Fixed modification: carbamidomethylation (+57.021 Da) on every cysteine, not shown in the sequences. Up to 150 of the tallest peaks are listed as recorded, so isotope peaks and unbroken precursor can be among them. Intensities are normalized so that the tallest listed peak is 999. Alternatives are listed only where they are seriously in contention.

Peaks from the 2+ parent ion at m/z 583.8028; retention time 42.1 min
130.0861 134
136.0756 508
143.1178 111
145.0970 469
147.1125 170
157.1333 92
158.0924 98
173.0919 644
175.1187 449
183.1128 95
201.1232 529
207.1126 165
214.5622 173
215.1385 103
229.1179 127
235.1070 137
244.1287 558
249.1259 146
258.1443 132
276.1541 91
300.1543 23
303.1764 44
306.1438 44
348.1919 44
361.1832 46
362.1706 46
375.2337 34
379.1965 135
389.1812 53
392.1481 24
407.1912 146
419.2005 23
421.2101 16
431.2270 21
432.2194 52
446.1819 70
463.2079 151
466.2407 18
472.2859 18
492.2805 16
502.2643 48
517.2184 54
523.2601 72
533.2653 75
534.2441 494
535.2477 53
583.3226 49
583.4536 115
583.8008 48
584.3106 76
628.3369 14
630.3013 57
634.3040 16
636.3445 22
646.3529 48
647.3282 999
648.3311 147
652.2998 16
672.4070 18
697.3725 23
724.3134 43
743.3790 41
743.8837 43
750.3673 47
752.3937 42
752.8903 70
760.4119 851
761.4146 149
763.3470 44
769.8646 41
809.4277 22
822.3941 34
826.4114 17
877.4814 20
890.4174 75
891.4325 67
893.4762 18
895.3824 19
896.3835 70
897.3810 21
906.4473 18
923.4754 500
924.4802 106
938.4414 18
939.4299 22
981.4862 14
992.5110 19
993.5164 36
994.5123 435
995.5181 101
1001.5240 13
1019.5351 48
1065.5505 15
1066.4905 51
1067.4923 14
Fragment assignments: 175.12: y1+; 303.18: y2+; 463.21: y3+; 534.24: y4+; 647.33: y5+; 760.41: y6+; 923.48: y7+; 994.51: y8+; 1065.55: y9+; 173.09: b2+; 244.13: b3+; 407.19: b4+; 158.09: y1-NH3+; 446.18: y3-NH3+; 517.22: y4-NH3+; 630.30: y5-NH3+; 743.38: y6-NH3+; 906.45: y7-NH3+; 389.18: b4-H2O+; 502.26: b5-H2O+; 145.10: a2+; 379.20: a4+; 583.80: precursor++; 207.11: int. AY-CO; 235.11: int. AY; 306.14: int. AAY; 348.19: int. AYI; 136.08: immonium Y; 535.25: y4+ isotope; 648.33: y5+ isotope; 761.41: y6+ isotope; 924.48: y7+ isotope; 995.52: y8+ isotope
Matches:
1. TAAYIIACQR, 0.99
Modifications: only the fixed ones
Chemical formula: C50H83N15O15S
Error: -0.3 ppm
Bond coverage: 9 of 9
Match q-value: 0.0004
Precursor neutral mass: 1165.591 Da
Residues whose order the peaks leave open: none

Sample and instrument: The protease here was trypsin. MS/MS acquired on Q Exactive.